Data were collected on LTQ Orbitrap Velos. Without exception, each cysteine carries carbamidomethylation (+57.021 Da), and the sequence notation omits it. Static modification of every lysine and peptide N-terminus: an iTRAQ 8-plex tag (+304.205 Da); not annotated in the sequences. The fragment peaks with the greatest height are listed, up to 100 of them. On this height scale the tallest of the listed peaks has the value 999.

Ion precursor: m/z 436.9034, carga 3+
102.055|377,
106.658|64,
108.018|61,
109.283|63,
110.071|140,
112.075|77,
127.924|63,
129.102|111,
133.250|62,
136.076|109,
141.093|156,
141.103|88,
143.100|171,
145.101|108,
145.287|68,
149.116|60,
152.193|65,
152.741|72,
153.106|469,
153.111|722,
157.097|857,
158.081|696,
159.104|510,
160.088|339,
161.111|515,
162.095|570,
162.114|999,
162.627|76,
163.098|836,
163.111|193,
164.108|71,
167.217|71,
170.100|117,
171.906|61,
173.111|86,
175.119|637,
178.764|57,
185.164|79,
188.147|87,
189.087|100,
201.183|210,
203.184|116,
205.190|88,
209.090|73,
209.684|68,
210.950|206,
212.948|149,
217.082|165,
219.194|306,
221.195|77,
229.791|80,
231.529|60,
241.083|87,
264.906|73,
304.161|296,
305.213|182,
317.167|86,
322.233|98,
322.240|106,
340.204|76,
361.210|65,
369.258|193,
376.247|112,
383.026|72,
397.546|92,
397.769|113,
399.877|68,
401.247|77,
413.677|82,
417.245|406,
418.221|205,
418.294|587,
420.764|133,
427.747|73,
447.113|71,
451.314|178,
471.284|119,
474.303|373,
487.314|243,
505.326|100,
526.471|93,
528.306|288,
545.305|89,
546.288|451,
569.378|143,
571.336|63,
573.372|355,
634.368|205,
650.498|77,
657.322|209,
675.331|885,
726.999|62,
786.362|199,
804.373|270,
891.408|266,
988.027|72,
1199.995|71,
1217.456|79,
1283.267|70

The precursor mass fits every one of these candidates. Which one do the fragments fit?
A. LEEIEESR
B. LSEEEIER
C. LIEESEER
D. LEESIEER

B, that is, LSEEEIER. A count of matched b and y ions gives 4 for A, 10 for B, 4 for C and 6 for D.

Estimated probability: 0.99
Annotation: 102.055 Imm-E, 175.119 y1, 304.161 y2, 305.213 cleaved tag, 417.245 y3, 418.294 b1, 487.314 b2-18, 505.326 b2, 546.288 y4, 634.368 b3, 657.322 y5-18, 675.331 y5, 786.362 y6-18, 804.373 y6, 891.408 y7